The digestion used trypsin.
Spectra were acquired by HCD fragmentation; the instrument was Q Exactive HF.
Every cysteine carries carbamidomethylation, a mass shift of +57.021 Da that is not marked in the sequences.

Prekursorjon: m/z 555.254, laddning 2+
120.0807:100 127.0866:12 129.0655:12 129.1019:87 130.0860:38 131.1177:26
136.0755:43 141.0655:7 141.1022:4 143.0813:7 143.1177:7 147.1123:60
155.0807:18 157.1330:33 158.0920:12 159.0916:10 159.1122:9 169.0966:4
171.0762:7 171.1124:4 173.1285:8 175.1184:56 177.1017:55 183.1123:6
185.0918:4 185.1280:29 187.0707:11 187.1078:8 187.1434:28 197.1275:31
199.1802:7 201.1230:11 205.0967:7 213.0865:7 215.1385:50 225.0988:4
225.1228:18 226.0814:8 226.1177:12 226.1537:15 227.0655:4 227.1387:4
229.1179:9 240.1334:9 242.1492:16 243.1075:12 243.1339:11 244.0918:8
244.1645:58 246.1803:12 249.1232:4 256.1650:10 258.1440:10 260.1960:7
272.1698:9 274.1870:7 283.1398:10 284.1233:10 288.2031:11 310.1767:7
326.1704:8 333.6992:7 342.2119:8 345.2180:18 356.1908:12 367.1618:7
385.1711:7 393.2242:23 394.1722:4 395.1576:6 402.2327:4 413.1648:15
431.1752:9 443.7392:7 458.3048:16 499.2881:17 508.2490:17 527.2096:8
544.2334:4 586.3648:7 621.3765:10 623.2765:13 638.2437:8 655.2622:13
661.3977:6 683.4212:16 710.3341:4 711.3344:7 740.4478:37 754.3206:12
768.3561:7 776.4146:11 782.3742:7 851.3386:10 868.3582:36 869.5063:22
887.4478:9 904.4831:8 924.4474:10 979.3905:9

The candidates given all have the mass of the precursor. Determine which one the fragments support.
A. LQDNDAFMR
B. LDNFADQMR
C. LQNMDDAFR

Option C. The number of matched b and y ions is 3 for A, 2 for B and 8 for C.

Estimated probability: 0.99
Ion assignments: 175.1184: y1; 393.2242: y3; 508.2490: y4; 623.2765: y5; 754.3206: y6; 868.3582: y7; 242.1492: b2; 356.1908: b3; 158.0920: y1-17; 851.3386: y7-17; 979.3905: y8-17; 225.1228: b2-17; 120.0807: imm(F)